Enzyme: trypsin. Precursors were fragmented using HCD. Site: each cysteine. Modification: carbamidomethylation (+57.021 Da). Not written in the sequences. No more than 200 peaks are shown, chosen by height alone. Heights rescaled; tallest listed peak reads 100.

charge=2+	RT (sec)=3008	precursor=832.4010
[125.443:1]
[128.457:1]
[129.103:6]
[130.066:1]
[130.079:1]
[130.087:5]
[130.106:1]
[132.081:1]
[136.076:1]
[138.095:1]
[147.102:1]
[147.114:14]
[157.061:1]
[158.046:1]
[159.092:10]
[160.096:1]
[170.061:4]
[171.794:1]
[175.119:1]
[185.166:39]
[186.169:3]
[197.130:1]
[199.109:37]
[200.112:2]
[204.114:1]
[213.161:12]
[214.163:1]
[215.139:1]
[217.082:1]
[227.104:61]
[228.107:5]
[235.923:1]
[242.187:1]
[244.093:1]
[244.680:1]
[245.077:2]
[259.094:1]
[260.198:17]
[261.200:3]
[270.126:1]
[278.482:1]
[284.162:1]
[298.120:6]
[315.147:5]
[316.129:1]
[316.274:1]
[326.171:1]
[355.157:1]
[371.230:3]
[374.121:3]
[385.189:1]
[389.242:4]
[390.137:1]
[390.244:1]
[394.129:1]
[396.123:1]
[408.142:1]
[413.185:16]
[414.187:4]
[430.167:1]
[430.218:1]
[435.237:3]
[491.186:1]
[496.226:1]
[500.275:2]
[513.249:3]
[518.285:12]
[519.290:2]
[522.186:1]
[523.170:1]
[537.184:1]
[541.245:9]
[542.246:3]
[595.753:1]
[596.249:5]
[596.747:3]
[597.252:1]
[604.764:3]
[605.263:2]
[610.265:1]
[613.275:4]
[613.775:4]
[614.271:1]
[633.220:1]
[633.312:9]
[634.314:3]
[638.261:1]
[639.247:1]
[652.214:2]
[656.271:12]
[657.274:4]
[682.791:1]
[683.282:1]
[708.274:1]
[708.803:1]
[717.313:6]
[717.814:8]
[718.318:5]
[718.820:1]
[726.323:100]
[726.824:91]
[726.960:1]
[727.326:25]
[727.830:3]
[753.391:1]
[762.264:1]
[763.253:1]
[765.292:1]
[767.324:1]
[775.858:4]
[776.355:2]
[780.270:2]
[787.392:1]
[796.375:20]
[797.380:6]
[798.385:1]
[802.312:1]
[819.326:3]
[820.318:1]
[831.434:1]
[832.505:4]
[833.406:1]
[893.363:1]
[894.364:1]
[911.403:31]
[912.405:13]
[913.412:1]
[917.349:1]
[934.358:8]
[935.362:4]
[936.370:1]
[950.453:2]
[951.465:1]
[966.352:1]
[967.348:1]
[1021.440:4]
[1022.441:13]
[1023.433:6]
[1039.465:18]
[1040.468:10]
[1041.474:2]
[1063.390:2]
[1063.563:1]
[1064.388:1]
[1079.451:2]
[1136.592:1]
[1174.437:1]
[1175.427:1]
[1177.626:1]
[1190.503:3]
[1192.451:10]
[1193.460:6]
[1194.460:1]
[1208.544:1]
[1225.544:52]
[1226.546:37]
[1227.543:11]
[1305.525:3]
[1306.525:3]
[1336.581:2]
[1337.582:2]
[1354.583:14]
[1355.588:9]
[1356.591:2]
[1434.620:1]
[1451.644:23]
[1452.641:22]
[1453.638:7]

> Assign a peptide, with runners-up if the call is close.
IVPEWQDYDQ(+0.98)EIK
Confidence in the match: confident, 99%
Other contenders: none found

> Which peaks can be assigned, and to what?
129.103 -> y1-H2O, 130.087 -> y1-NH3, 136.076 -> imm. Y, 147.114 -> y1, 159.092 -> imm. W, 160.096 -> imm. W+i, 185.166 -> a2, 186.169 -> a2+i, 197.130 -> internal-VP, 199.109 -> internal-PE-CO, 200.112 -> internal-PE-CO+i, 213.161 -> b2, 214.163 -> b2+i, 217.082 -> internal-DQ(+0.98)-CO, 227.104 -> internal-PE, 228.107 -> internal-PE+i, 242.187 -> y2-H2O, 244.093 -> internal-QD, 245.077 -> internal-DQ(+0.98), 259.094 -> internal-Q(+0.98)E, 260.198 -> y2, 261.200 -> y2+i, 298.120 -> internal-EW-H2O, 315.147 -> internal-WQ, 316.129 -> internal-EW, 326.171 -> internal-VPE, 371.230 -> y3-H2O, 374.121 -> internal-DQ(+0.98)E, 389.242 -> y3, 390.244 -> y3+i, 394.129 -> internal-DYD, 408.142 -> internal-YDQ(+0.98), 413.185 -> internal-PEW, 414.187 -> internal-PEW+i, 500.275 -> y4-H2O, 518.285 -> y4, 519.290 -> y4+i, 522.186 -> internal-QDYD, 523.170 -> internal-DYDQ(+0.98), 537.184 -> internal-YDQ(+0.98)E, 541.245 -> internal-PEWQ, 542.246 -> internal-PEWQ+i, 604.764 -> y9-NH3^2, 605.263 -> y9-NH3^2+i, 613.275 -> y9^2, 613.775 -> y9^2+i, 614.271 -> y9^2+2i, 633.312 -> y5, 634.314 -> y5+i, 656.271 -> internal-PEWQD, 657.274 -> internal-PEWQD+i, 717.313 -> y11-H2O^2, 717.814 -> y11-NH3^2, 718.318 -> y11-NH3^2+i, 718.820 -> y11-NH3^2+2i, 726.323 -> y11^2, 726.824 -> y11^2+i, 727.326 -> y11^2+2i, 727.830 -> y11^2+3i, 753.391 -> b6, 775.858 -> y12^2, 776.355 -> y12^2+i, 796.375 -> y6, 797.380 -> y6+i, 798.385 -> y6+2i, 911.403 -> y7, 912.405 -> y7+i, 913.412 -> y7+2i, 1022.441 -> y8-NH3, 1039.465 -> y8, 1040.468 -> y8+i, 1041.474 -> y8+2i, 1225.544 -> y9, 1226.546 -> y9+i, 1227.543 -> y9+2i, 1336.581 -> y10-H2O, 1337.582 -> y10-H2O+i, 1354.583 -> y10, 1355.588 -> y10+i, 1356.591 -> y10+2i, 1434.620 -> y11-NH3, 1451.644 -> y11, 1452.641 -> y11+i, 1453.638 -> y11+2i

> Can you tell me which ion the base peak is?
m/z 726.323 is identified as y11^2, representing the last 11 residues (PEWQDYDQEIK), charge 2+.

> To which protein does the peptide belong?
UDP-glucose:glycoprotein glucosyltransferase 1 (UGGT1, Q9NYU2), residues 1509 to 1521.